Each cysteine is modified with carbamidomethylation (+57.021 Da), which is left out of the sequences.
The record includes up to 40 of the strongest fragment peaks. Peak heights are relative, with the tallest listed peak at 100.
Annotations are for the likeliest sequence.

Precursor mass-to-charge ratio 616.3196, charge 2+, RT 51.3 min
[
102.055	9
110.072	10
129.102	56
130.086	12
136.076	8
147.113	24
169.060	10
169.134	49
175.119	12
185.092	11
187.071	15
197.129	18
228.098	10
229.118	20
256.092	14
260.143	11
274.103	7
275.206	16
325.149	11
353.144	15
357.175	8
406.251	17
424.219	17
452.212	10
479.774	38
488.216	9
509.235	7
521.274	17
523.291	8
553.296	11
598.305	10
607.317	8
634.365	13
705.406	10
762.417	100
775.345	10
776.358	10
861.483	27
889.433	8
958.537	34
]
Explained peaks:
y1 +K: 147.11
y2 +K: 275.21
y3 +M: 406.25
y4 +D: 521.27
y5 +I: 634.37
y6 +A: 705.41
y7 +G: 762.42
y8 +V: 861.48
y9 +P: 958.54
y9^2+: 479.77
y10^2+ +S: 523.29
b2 +EG: 187.07
b3 +S: 274.10
y1-H2O: 129.10
y1-NH3: 130.09
b2-H2O: 169.06
b3-H2O: 256.09
b4-H2O: 353.14
b5-H2O: 452.21
b6-H2O: 509.24
a1: 102.06
parent-H2O^2+: 607.32
int PV-CO: 169.13
int SP: 185.09
int PV: 197.13
int ID: 229.12
int MK: 260.14
int GAID: 357.18
int PVGAID: 553.30
Peptide: EGSPVGAIDMKK (almost certain, 99%)
Modified residues: none
Elemental formula: C52H90N14O18S
Calculated monoisotopic mass: 1230.6278 Da
Precursor error: -2.6 ppm
Share of listed intensity explained: 84%
Backbone bonds with an ion: 10 of 11
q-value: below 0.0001

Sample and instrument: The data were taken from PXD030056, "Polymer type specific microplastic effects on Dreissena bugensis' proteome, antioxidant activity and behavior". The sample under study is from Dreissena rostriformis bugensis. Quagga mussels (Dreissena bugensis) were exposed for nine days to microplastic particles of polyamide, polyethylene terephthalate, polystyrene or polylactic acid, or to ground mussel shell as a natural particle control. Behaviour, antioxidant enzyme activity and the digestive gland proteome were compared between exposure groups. The sample: material: digestive gland. Digested with trypsin. Instrument: Q Exactive HF-X.